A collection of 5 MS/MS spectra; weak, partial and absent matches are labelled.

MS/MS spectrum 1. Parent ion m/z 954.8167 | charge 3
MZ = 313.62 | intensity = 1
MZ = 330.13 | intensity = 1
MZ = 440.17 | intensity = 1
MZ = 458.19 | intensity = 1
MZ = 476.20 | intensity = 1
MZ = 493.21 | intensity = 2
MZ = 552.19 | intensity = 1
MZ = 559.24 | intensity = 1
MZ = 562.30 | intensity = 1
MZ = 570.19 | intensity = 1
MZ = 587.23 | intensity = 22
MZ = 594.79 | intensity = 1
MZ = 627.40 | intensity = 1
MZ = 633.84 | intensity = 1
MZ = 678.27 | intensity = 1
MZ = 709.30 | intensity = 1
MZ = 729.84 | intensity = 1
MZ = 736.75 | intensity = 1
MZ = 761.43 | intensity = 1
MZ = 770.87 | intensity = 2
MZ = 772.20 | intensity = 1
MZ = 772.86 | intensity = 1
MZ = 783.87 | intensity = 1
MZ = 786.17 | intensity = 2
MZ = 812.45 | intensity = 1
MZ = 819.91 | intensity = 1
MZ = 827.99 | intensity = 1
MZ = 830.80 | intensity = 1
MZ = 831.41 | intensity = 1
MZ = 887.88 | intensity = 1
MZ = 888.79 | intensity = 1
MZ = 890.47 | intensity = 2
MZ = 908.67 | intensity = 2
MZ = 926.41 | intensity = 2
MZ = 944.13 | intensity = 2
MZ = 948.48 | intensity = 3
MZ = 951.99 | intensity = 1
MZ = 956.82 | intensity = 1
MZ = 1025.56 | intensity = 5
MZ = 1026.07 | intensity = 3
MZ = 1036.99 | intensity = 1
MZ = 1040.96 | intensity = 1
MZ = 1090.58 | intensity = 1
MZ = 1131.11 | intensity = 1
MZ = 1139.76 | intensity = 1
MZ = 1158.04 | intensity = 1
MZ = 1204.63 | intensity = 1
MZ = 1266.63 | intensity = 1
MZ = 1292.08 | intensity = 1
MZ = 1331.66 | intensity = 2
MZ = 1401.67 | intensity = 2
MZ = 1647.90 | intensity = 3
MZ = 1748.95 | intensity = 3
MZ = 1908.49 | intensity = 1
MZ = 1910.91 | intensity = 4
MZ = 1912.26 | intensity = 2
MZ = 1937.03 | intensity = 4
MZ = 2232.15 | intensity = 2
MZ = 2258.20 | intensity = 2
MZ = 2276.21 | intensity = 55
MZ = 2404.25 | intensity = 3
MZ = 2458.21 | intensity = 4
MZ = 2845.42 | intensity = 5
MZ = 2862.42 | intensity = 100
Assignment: AEEQEPELTSTPNFVVEVTKTDGK(hib)K
Confidence: doubtful, 20%
Runners-up: AEEQEPELTSTPNFVVEVTK(hib)TDGKK (doubtful, 20%); none of these (tentative, 60%)
The peaks do not settle the modification site.
Fragment annotation (top candidate):
MZ = 313.62 | intensity = 1 | id = n/a
MZ = 330.13 | intensity = 1 | id = b3+
MZ = 440.17 | intensity = 1 | id = n/a
MZ = 458.19 | intensity = 1 | id = b4+
MZ = 476.20 | intensity = 1 | id = n/a
MZ = 493.21 | intensity = 2 | id = n/a
MZ = 552.19 | intensity = 1 | id = n/a
MZ = 559.24 | intensity = 1 | id = a5+
MZ = 562.30 | intensity = 1 | id = n/a
MZ = 570.19 | intensity = 1 | id = n/a
MZ = 587.23 | intensity = 22 | id = b5+
MZ = 594.79 | intensity = 1 | id = n/a
MZ = 627.40 | intensity = 1 | id = n/a
MZ = 633.84 | intensity = 1 | id = n/a
MZ = 678.27 | intensity = 1 | id = n/a
MZ = 709.30 | intensity = 1 | id = n/a
MZ = 729.84 | intensity = 1 | id = n/a
MZ = 736.75 | intensity = 1 | id = n/a
MZ = 761.43 | intensity = 1 | id = n/a
MZ = 770.87 | intensity = 2 | id = n/a
MZ = 772.20 | intensity = 1 | id = n/a
MZ = 772.86 | intensity = 1 | id = n/a
MZ = 783.87 | intensity = 1 | id = n/a
MZ = 786.17 | intensity = 2 | id = n/a
MZ = 812.45 | intensity = 1 | id = n/a
MZ = 819.91 | intensity = 1 | id = n/a
MZ = 827.99 | intensity = 1 | id = n/a
MZ = 830.80 | intensity = 1 | id = n/a
MZ = 831.41 | intensity = 1 | id = n/a
MZ = 887.88 | intensity = 1 | id = n/a
MZ = 888.79 | intensity = 1 | id = n/a
MZ = 890.47 | intensity = 2 | id = n/a
MZ = 908.67 | intensity = 2 | id = n/a
MZ = 926.41 | intensity = 2 | id = b8+
MZ = 944.13 | intensity = 2 | id = n/a
MZ = 948.48 | intensity = 3 | id = n/a
MZ = 951.99 | intensity = 1 | id = n/a
MZ = 956.82 | intensity = 1 | id = n/a
MZ = 1025.56 | intensity = 5 | id = y18++
MZ = 1026.07 | intensity = 3 | id = n/a
MZ = 1036.99 | intensity = 1 | id = n/a
MZ = 1040.96 | intensity = 1 | id = n/a
MZ = 1090.58 | intensity = 1 | id = n/a
MZ = 1131.11 | intensity = 1 | id = n/a
MZ = 1139.76 | intensity = 1 | id = n/a
MZ = 1158.04 | intensity = 1 | id = n/a
MZ = 1204.63 | intensity = 1 | id = n/a
MZ = 1266.63 | intensity = 1 | id = n/a
MZ = 1292.08 | intensity = 1 | id = n/a
MZ = 1331.66 | intensity = 2 | id = n/a
MZ = 1401.67 | intensity = 2 | id = n/a
MZ = 1647.90 | intensity = 3 | id = y14+
MZ = 1748.95 | intensity = 3 | id = y15+
MZ = 1908.49 | intensity = 1 | id = n/a
MZ = 1910.91 | intensity = 4 | id = n/a
MZ = 1912.26 | intensity = 2 | id = n/a
MZ = 1937.03 | intensity = 4 | id = y17+
MZ = 2232.15 | intensity = 2 | id = n/a
MZ = 2258.20 | intensity = 2 | id = y20-H2O+
MZ = 2276.21 | intensity = 55 | id = y20+
MZ = 2404.25 | intensity = 3 | id = n/a
MZ = 2458.21 | intensity = 4 | id = n/a
MZ = 2845.42 | intensity = 5 | id = n/a
MZ = 2862.42 | intensity = 100 | id = precursor+

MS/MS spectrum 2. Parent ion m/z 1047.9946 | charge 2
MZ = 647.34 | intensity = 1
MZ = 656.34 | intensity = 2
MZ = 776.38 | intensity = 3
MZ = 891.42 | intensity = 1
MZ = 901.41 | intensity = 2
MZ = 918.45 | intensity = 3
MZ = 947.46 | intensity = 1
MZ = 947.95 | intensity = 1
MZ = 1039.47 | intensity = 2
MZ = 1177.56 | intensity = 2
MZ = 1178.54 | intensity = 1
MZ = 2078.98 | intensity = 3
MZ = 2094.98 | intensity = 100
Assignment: SNLNNIDFQMAAEEEK(hib)R
Confidence: doubtful, 35%
Runners-up: none of these (leaning, 65%)
Fragment annotation:
MZ = 647.34 | intensity = 1 | id = y4+
MZ = 656.34 | intensity = 2 | id = b6+
MZ = 776.38 | intensity = 3 | id = y5+
MZ = 891.42 | intensity = 1 | id = n/a
MZ = 901.41 | intensity = 2 | id = b8-NH3+
MZ = 918.45 | intensity = 3 | id = y7+
MZ = 947.46 | intensity = 1 | id = y15++
MZ = 947.95 | intensity = 1 | id = n/a
MZ = 1039.47 | intensity = 2 | id = precursor-NH3++
MZ = 1177.56 | intensity = 2 | id = y9+
MZ = 1178.54 | intensity = 1 | id = n/a
MZ = 2078.98 | intensity = 3 | id = n/a
MZ = 2094.98 | intensity = 100 | id = precursor+

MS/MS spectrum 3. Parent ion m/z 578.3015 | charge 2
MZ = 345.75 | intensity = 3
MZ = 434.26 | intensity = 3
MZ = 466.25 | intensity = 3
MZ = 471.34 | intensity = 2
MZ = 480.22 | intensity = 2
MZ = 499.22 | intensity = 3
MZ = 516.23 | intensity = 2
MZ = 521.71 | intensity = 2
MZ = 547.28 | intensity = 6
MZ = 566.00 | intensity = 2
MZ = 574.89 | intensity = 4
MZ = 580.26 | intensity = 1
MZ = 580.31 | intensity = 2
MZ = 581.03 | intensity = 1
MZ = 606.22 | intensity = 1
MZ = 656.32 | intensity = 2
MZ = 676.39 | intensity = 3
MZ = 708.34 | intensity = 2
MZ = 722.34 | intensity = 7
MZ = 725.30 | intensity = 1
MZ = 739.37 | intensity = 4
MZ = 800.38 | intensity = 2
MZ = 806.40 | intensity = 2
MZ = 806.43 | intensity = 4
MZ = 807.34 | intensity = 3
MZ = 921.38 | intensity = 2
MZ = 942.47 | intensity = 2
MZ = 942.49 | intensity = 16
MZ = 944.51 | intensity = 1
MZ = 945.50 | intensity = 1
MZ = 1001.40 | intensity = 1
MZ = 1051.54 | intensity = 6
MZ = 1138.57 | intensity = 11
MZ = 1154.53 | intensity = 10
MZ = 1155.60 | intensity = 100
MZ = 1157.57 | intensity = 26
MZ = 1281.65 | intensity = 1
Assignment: NVHELEK(lac)SK
Confidence: doubtful, 20%
Runners-up: NVHELEKSK(lac) (doubtful, 10%); none of these (leaning, 70%)
The peaks do not settle the modification site.
Fragment annotation (top candidate):
MZ = 345.75 | intensity = 3 | id = n/a
MZ = 434.26 | intensity = 3 | id = y3+
MZ = 466.25 | intensity = 3 | id = n/a
MZ = 471.34 | intensity = 2 | id = n/a
MZ = 480.22 | intensity = 2 | id = b4+
MZ = 499.22 | intensity = 3 | id = n/a
MZ = 516.23 | intensity = 2 | id = n/a
MZ = 521.71 | intensity = 2 | id = n/a
MZ = 547.28 | intensity = 6 | id = n/a
MZ = 566.00 | intensity = 2 | id = n/a
MZ = 574.89 | intensity = 4 | id = n/a
MZ = 580.26 | intensity = 1 | id = n/a
MZ = 580.31 | intensity = 2 | id = n/a
MZ = 581.03 | intensity = 1 | id = n/a
MZ = 606.22 | intensity = 1 | id = n/a
MZ = 656.32 | intensity = 2 | id = n/a
MZ = 676.39 | intensity = 3 | id = y5+
MZ = 708.34 | intensity = 2 | id = n/a
MZ = 722.34 | intensity = 7 | id = b6+
MZ = 725.30 | intensity = 1 | id = n/a
MZ = 739.37 | intensity = 4 | id = n/a
MZ = 800.38 | intensity = 2 | id = n/a
MZ = 806.40 | intensity = 2 | id = n/a
MZ = 806.43 | intensity = 4 | id = n/a
MZ = 807.34 | intensity = 3 | id = n/a
MZ = 921.38 | intensity = 2 | id = n/a
MZ = 942.47 | intensity = 2 | id = n/a
MZ = 942.49 | intensity = 16 | id = y7+
MZ = 944.51 | intensity = 1 | id = n/a
MZ = 945.50 | intensity = 1 | id = n/a
MZ = 1001.40 | intensity = 1 | id = n/a
MZ = 1051.54 | intensity = 6 | id = n/a
MZ = 1138.57 | intensity = 11 | id = n/a
MZ = 1154.53 | intensity = 10 | id = n/a
MZ = 1155.60 | intensity = 100 | id = precursor+
MZ = 1157.57 | intensity = 26 | id = n/a
MZ = 1281.65 | intensity = 1 | id = n/a

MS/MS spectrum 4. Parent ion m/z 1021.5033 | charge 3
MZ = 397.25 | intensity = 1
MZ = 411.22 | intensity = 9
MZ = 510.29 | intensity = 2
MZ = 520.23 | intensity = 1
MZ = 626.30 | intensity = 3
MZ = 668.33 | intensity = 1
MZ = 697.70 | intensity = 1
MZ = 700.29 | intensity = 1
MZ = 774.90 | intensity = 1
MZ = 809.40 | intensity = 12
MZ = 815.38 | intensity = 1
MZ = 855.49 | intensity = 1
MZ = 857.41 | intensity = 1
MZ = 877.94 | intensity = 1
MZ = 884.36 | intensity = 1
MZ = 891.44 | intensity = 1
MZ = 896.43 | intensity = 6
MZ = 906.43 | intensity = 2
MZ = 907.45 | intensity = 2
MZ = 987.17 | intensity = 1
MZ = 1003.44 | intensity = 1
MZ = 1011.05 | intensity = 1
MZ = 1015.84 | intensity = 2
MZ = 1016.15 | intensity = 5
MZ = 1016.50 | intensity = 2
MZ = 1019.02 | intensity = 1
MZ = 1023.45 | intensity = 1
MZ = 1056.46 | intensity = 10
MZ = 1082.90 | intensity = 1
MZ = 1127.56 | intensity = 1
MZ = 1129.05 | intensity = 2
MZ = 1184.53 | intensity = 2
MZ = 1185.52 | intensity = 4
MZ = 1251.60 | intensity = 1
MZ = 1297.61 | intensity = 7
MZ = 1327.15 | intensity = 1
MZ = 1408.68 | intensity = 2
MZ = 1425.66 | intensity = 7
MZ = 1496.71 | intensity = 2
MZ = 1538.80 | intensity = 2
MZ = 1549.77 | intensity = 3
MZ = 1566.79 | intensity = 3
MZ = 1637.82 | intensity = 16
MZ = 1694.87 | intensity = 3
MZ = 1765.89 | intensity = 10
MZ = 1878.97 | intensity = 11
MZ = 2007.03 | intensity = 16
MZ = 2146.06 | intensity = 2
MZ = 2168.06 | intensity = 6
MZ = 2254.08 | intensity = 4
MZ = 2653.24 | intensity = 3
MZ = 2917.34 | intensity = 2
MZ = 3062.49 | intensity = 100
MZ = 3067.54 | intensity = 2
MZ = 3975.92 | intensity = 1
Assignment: VQELGHGC(cam)SALVTK(hib)AGALQC(cam)SPSDVYTK
Confidence: tentative, 40%
Runners-up: none of these (tentative, 60%)
Fragment annotation:
MZ = 397.25 | intensity = 1 | id = n/a
MZ = 411.22 | intensity = 9 | id = y3+
MZ = 510.29 | intensity = 2 | id = y4+
MZ = 520.23 | intensity = 1 | id = b10++
MZ = 626.30 | intensity = 3 | id = b12++
MZ = 668.33 | intensity = 1 | id = b13-NH3++
MZ = 697.70 | intensity = 1 | id = n/a
MZ = 700.29 | intensity = 1 | id = n/a
MZ = 774.90 | intensity = 1 | id = b14-H2O++
MZ = 809.40 | intensity = 12 | id = y7+
MZ = 815.38 | intensity = 1 | id = n/a
MZ = 855.49 | intensity = 1 | id = n/a
MZ = 857.41 | intensity = 1 | id = n/a
MZ = 877.94 | intensity = 1 | id = n/a
MZ = 884.36 | intensity = 1 | id = n/a
MZ = 891.44 | intensity = 1 | id = n/a
MZ = 896.43 | intensity = 6 | id = y8+
MZ = 906.43 | intensity = 2 | id = y16++
MZ = 907.45 | intensity = 2 | id = n/a
MZ = 987.17 | intensity = 1 | id = n/a
MZ = 1003.44 | intensity = 1 | id = n/a
MZ = 1011.05 | intensity = 1 | id = n/a
MZ = 1015.84 | intensity = 2 | id = precursor-NH3+++
MZ = 1016.15 | intensity = 5 | id = n/a
MZ = 1016.50 | intensity = 2 | id = n/a
MZ = 1019.02 | intensity = 1 | id = n/a
MZ = 1023.45 | intensity = 1 | id = n/a
MZ = 1056.46 | intensity = 10 | id = y9+
MZ = 1082.90 | intensity = 1 | id = n/a
MZ = 1127.56 | intensity = 1 | id = b21++
MZ = 1129.05 | intensity = 2 | id = n/a
MZ = 1184.53 | intensity = 2 | id = y10+
MZ = 1185.52 | intensity = 4 | id = n/a
MZ = 1251.60 | intensity = 1 | id = b12+
MZ = 1297.61 | intensity = 7 | id = y11+
MZ = 1327.15 | intensity = 1 | id = n/a
MZ = 1408.68 | intensity = 2 | id = n/a
MZ = 1425.66 | intensity = 7 | id = y13+
MZ = 1496.71 | intensity = 2 | id = y14+
MZ = 1538.80 | intensity = 2 | id = a14+
MZ = 1549.77 | intensity = 3 | id = b14-NH3+
MZ = 1566.79 | intensity = 3 | id = b14+
MZ = 1637.82 | intensity = 16 | id = b15+
MZ = 1694.87 | intensity = 3 | id = b16+
MZ = 1765.89 | intensity = 10 | id = b17+
MZ = 1878.97 | intensity = 11 | id = b18+
MZ = 2007.03 | intensity = 16 | id = b19+
MZ = 2146.06 | intensity = 2 | id = n/a
MZ = 2168.06 | intensity = 6 | id = n/a
MZ = 2254.08 | intensity = 4 | id = b21+
MZ = 2653.24 | intensity = 3 | id = n/a
MZ = 2917.34 | intensity = 2 | id = n/a
MZ = 3062.49 | intensity = 100 | id = precursor+
MZ = 3067.54 | intensity = 2 | id = n/a
MZ = 3975.92 | intensity = 1 | id = n/a

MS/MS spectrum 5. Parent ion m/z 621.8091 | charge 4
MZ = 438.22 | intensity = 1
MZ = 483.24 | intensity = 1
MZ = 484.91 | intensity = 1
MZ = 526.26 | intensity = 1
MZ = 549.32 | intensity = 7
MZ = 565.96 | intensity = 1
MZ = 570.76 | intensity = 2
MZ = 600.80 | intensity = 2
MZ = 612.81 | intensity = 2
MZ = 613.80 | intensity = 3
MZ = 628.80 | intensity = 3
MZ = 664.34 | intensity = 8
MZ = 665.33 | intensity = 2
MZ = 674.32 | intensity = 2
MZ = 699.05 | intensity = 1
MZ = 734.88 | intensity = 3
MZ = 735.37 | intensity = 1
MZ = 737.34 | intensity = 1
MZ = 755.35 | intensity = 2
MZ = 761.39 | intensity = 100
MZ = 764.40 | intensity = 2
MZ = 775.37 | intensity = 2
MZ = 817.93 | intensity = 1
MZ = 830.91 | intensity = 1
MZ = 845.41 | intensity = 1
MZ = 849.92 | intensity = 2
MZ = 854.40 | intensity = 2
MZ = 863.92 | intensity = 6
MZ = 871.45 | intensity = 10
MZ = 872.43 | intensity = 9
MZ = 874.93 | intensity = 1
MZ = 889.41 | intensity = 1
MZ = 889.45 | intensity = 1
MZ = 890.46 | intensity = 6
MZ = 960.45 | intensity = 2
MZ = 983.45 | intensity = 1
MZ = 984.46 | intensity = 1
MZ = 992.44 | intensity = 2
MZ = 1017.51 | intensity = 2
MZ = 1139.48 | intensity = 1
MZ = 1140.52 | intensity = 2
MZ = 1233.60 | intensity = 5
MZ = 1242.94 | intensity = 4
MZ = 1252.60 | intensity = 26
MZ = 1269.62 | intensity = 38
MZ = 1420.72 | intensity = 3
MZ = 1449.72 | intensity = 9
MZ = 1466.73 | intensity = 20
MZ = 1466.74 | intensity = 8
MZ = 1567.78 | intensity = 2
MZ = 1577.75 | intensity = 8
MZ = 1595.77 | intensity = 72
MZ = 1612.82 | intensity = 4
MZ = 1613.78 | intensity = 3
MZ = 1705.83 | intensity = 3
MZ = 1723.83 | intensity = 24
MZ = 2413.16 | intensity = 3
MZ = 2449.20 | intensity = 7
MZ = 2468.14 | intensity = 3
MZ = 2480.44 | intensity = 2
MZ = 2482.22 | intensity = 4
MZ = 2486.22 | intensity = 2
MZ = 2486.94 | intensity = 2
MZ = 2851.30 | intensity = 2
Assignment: KQC(cam)YFHQFLK(hib)EQPDLNFR
Confidence: tentative, 40%
Runners-up: none of these (tentative, 60%)
Fragment annotation:
MZ = 438.22 | intensity = 1 | id = n/a
MZ = 483.24 | intensity = 1 | id = n/a
MZ = 484.91 | intensity = 1 | id = n/a
MZ = 526.26 | intensity = 1 | id = n/a
MZ = 549.32 | intensity = 7 | id = y4+
MZ = 565.96 | intensity = 1 | id = n/a
MZ = 570.76 | intensity = 2 | id = n/a
MZ = 600.80 | intensity = 2 | id = n/a
MZ = 612.81 | intensity = 2 | id = n/a
MZ = 613.80 | intensity = 3 | id = n/a
MZ = 628.80 | intensity = 3 | id = n/a
MZ = 664.34 | intensity = 8 | id = y5+
MZ = 665.33 | intensity = 2 | id = n/a
MZ = 674.32 | intensity = 2 | id = n/a
MZ = 699.05 | intensity = 1 | id = n/a
MZ = 734.88 | intensity = 3 | id = n/a
MZ = 735.37 | intensity = 1 | id = n/a
MZ = 737.34 | intensity = 1 | id = n/a
MZ = 755.35 | intensity = 2 | id = n/a
MZ = 761.39 | intensity = 100 | id = y6+
MZ = 764.40 | intensity = 2 | id = n/a
MZ = 775.37 | intensity = 2 | id = n/a
MZ = 817.93 | intensity = 1 | id = n/a
MZ = 830.91 | intensity = 1 | id = n/a
MZ = 845.41 | intensity = 1 | id = n/a
MZ = 849.92 | intensity = 2 | id = n/a
MZ = 854.40 | intensity = 2 | id = n/a
MZ = 863.92 | intensity = 6 | id = n/a
MZ = 871.45 | intensity = 10 | id = y7-H2O+
MZ = 872.43 | intensity = 9 | id = y7-NH3+
MZ = 874.93 | intensity = 1 | id = n/a
MZ = 889.41 | intensity = 1 | id = n/a
MZ = 889.45 | intensity = 1 | id = y7+
MZ = 890.46 | intensity = 6 | id = n/a
MZ = 960.45 | intensity = 2 | id = n/a
MZ = 983.45 | intensity = 1 | id = n/a
MZ = 984.46 | intensity = 1 | id = n/a
MZ = 992.44 | intensity = 2 | id = b7+
MZ = 1017.51 | intensity = 2 | id = n/a
MZ = 1139.48 | intensity = 1 | id = n/a
MZ = 1140.52 | intensity = 2 | id = n/a
MZ = 1233.60 | intensity = 5 | id = n/a
MZ = 1242.94 | intensity = 4 | id = n/a
MZ = 1252.60 | intensity = 26 | id = b9+
MZ = 1269.62 | intensity = 38 | id = n/a
MZ = 1420.72 | intensity = 3 | id = n/a
MZ = 1449.72 | intensity = 9 | id = n/a
MZ = 1466.73 | intensity = 20 | id = b10+
MZ = 1466.74 | intensity = 8 | id = n/a
MZ = 1567.78 | intensity = 2 | id = a11+
MZ = 1577.75 | intensity = 8 | id = b11-H2O+
MZ = 1595.77 | intensity = 72 | id = b11+
MZ = 1612.82 | intensity = 4 | id = n/a
MZ = 1613.78 | intensity = 3 | id = n/a
MZ = 1705.83 | intensity = 3 | id = b12-H2O+
MZ = 1723.83 | intensity = 24 | id = b12+
MZ = 2413.16 | intensity = 3 | id = n/a
MZ = 2449.20 | intensity = 7 | id = n/a
MZ = 2468.14 | intensity = 3 | id = n/a
MZ = 2480.44 | intensity = 2 | id = n/a
MZ = 2482.22 | intensity = 4 | id = n/a
MZ = 2486.22 | intensity = 2 | id = n/a
MZ = 2486.94 | intensity = 2 | id = n/a
MZ = 2851.30 | intensity = 2 | id = n/a

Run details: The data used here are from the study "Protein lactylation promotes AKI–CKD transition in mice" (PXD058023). The sample comes from Mus musculus. Proteins were cut into peptides with trypsin. Instrument for these spectra: timsTOF Pro. These are deconvoluted peaks, so an ion of higher charge, the precursor included, can appear at its 1+ m/z.